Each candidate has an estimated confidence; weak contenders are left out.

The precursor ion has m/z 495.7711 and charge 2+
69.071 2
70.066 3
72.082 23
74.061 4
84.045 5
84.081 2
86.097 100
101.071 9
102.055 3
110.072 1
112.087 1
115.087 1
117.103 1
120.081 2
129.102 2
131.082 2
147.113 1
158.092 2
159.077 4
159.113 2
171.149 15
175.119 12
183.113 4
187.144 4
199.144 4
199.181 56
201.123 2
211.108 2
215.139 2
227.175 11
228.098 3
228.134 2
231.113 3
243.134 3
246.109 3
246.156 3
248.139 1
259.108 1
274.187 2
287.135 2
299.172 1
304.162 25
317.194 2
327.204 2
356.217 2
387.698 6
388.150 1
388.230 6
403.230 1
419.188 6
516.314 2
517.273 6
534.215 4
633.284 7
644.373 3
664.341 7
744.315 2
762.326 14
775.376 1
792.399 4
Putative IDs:
1. VVQFEAAAR: 99%
Elemental formula: C44H71N13O13
Precursor error: -1.8 ppm
Matched intensity: 28%
Bond coverage: 7 of 8
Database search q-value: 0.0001
Ion assignments:
69.071 2 ?
70.066 3 ?
72.082 23 Imm-V
74.061 4 ?
84.045 5 Imm-E-H2O
84.081 2 ?
86.097 100 ?
101.071 9 Imm-Q
102.055 3 Imm-E
110.072 1 ?
112.087 1 Imm-R-NH3
115.087 1 ?
117.103 1 ?
120.081 2 Imm-F
129.102 2 ?
131.082 2 ?
147.113 1 ?
158.092 2 y1-NH3
159.077 4 ?
159.113 2 ?
171.149 15 a2
175.119 12 y1
183.113 4 ?
187.144 4 ?
199.144 4 b2
199.181 56 ?
201.123 2 ?
211.108 2 ?
215.139 2 ?
227.175 11 ?
228.098 3 ?
228.134 2 ?
231.113 3 ?
243.134 3 ?
246.109 3 ?
246.156 3 y2
248.139 1 ?
259.108 1 ?
274.187 2 ?
287.135 2 ?
299.172 1 ?
304.162 25 ?
317.194 2 y3
327.204 2 b3
356.217 2 ?
387.698 6 y7-H2O++
388.150 1 ?
388.230 6 y4
403.230 1 ?
419.188 6 ?
516.314 2 ?
517.273 6 y5
534.215 4 ?
633.284 7 ?
644.373 3 ?
664.341 7 y6
744.315 2 ?
762.326 14 ?
775.376 1 y7-NH3
792.399 4 y7

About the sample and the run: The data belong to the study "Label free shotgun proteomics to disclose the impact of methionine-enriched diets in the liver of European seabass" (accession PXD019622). In terms of species, the sample is from Dicentrarchus labrax. Experimental condition: material: liver; time: 85 days of feeding. The protease used was trypsin. Spectra from Q Exactive.